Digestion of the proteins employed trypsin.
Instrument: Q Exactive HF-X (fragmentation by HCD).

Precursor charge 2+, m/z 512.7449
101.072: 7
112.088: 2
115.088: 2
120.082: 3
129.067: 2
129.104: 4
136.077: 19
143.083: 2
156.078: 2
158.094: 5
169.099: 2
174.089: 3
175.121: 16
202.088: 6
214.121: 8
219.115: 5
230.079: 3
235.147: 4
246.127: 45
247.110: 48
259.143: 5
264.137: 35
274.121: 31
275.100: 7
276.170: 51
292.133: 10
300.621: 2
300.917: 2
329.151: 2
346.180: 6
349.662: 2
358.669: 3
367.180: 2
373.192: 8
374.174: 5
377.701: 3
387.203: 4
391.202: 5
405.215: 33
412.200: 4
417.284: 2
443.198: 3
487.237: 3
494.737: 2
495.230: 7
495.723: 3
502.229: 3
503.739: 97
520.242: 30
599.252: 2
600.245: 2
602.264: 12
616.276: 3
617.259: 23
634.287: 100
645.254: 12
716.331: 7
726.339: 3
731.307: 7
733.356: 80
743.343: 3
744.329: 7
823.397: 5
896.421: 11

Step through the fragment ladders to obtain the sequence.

Precursor neutral mass is 1023.475 Da (m/z 512.7449, charge state 2+).

y series from the C-terminal end, starting value H2O + H+ (19.018):
y1 175.121: +156.103 = R
y2 276.170: +101.049 = T
y3 405.215: +129.045 = E
y4 520.242: +115.027 = D
y5 634.287: +114.045 = N
y6 733.356: +99.069 = V
y7 896.421: +163.065 = Y
Delta (MH+ - last y): 128.06 = Q

b series, read from the N-terminus, beginning at a proton (1.007):
b2 292.133: +291.126 = tentatively Q + Y, order unknown
b3 391.202: +99.069 = V

The match is the peptide QYVNDETR. Its calculated mass is 1023.462 Da.

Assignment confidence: confident
Peak labels:
a1 101.072
Imm-R-17 112.088
Imm-Y 136.077
y1-17 158.094
y1 175.121
internal VN 214.121
internal ND 230.079
y2-17 259.143
a2 264.137
b2-18 274.121
y2 276.170
b2 292.133
internal VND 329.151
y6-17^2 358.669
y6^2 367.180
b3-18 373.192
b3-17 374.174
y3-18 387.203
b3 391.202
y3 405.215
b4-18 487.237
y4-18 502.229
prec-18^2 503.739
y4 520.242
b5-18 602.264
y5-18 616.276
y5-17 617.259
y5 634.287
y6-17 716.331
b6-18 731.307
y6 733.356
y7 896.421